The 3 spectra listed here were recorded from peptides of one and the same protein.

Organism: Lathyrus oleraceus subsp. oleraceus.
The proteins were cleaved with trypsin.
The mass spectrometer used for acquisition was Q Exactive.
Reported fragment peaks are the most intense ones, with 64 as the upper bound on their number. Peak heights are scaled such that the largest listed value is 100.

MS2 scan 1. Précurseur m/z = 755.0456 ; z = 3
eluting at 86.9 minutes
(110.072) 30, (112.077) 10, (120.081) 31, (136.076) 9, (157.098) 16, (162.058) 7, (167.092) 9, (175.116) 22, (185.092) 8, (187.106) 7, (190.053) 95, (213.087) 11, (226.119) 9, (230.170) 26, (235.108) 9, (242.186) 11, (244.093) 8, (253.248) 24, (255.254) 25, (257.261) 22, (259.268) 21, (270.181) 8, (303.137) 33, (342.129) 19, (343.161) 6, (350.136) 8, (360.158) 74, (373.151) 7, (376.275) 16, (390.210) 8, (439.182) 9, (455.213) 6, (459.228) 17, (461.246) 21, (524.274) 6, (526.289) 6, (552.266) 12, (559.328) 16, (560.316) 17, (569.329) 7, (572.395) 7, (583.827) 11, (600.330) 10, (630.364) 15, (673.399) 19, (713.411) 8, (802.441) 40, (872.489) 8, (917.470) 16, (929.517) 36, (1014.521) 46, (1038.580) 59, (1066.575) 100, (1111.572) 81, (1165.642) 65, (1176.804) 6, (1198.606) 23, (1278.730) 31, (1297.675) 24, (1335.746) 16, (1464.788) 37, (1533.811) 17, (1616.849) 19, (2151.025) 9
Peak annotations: [(175.116, "y1"), (390.210, "y4"), (461.246, "y5"), (560.316, "y6"), (673.399, "y7"), (802.441, "y8"), (917.470, "y9"), (1014.521, "y10"), (1111.572, "y11"), (1198.606, "y12"), (1297.675, "y13"), (190.053, "b1"), (303.137, "b2"), (360.158, "b3"), (459.228, "b4"), (162.058, "a1"), (157.098, "GV internal"), (185.092, "SP internal"), (187.106, "SV internal"), (213.087, "PD internal"), (235.108, "FS internal"), (270.181, "LGV internal"), (342.129, "PDE internal"), (439.182, "PPDE internal"), (455.213, "PDEL internal"), (552.266, "PPDEL internal"), (120.081, "Imm-F")]
Ranked matches:
1. [+42.0106]-M[+15.9949]LGVFSSSVVSPPDELVAAGSR, very strong, 99%

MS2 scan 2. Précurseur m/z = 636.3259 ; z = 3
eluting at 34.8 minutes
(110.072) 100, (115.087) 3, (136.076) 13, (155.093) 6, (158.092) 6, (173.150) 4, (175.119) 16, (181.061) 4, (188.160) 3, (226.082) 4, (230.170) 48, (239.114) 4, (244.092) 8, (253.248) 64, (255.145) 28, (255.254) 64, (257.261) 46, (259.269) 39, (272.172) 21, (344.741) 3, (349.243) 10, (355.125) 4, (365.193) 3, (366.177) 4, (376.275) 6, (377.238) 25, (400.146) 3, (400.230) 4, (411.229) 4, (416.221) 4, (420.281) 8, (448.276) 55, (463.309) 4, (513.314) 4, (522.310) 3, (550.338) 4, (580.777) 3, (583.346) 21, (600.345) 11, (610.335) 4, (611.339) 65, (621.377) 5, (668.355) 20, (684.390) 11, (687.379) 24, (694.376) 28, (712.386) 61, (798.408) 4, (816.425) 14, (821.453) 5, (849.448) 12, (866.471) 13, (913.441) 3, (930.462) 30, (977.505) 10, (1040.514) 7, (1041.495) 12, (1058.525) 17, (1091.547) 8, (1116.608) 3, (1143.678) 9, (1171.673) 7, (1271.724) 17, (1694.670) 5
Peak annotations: [(175.119, "y1"), (272.172, "y2"), (400.230, "y3"), (513.314, "y4"), (600.345, "y5"), (687.379, "y6"), (816.425, "y7"), (930.462, "y8"), (1058.525, "y9"), (377.238, "b1"), (448.276, "b2"), (611.339, "b3"), (712.386, "b4"), (849.448, "b5"), (977.505, "b6"), (1091.547, "b7"), (158.092, "y1-NH3"), (255.145, "y2-NH3"), (798.408, "y7-H2O"), (913.441, "y8-NH3"), (1040.514, "y9-H2O"), (1041.495, "y9-NH3"), (694.376, "b4-H2O"), (416.221, "b5-H2O++"), (349.243, "a1"), (420.281, "a2"), (583.346, "a3"), (684.390, "a4"), (821.453, "a5"), (226.082, "NE-H2O internal"), (239.114, "TH internal"), (244.092, "NE internal"), (110.072, "Imm-H"), (136.076, "Imm-Y"), (230.170, "tag ion")]
Ranked matches:
1. [+229.1629]-FAYTHQNESSLQPR, very strong, 99%

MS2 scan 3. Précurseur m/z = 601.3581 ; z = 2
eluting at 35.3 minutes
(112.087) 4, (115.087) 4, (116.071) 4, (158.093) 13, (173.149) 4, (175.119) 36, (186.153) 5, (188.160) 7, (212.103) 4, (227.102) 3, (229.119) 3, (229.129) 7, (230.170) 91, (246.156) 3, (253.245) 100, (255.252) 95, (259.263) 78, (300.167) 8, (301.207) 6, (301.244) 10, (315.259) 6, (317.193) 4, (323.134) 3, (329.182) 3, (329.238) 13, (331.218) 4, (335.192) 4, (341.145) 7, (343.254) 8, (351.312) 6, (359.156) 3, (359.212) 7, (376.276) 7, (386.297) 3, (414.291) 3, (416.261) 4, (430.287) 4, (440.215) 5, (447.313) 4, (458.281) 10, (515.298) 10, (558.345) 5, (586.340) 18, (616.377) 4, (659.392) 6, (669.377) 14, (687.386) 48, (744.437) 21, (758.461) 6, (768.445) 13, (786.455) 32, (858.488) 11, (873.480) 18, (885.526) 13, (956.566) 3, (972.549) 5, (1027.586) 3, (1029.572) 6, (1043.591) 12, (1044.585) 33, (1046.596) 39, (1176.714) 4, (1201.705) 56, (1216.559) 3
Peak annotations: [(175.119, "y1"), (246.156, "y2"), (317.193, "y3"), (416.261, "y4"), (616.377, "y6"), (744.437, "y8"), (873.480, "y9"), (329.238, "b1"), (458.281, "b2"), (515.298, "b3"), (586.340, "b4"), (687.386, "b5"), (786.455, "b6"), (885.526, "b7"), (956.566, "b8"), (158.093, "y1-NH3"), (229.129, "y2-NH3"), (300.167, "y3-NH3"), (669.377, "b5-H2O"), (768.445, "b6-H2O"), (301.244, "a1"), (430.287, "a2"), (558.345, "a4"), (659.392, "a5"), (758.461, "a6"), (1201.705, "precursor"), (329.182, "GATV internal"), (359.156, "EGAT internal"), (112.087, "Imm-R-NH3"), (230.170, "tag ion")]
Ranked matches:
1. [+229.1629]-VEGATVVAAR, very strong, 99%

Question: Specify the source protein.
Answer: DUF3700 domain-containing protein (KIW84_041132, A0A9D4X958, Pisum sativum).

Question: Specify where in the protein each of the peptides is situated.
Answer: MLGVFSSSVVSPPDELVAAGSR (1-22), FAYTHQNESSLQPR (55-68), VEGATVVAAR (226-235).

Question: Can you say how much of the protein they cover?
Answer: 19% of the sequence (46 out of 236 residues).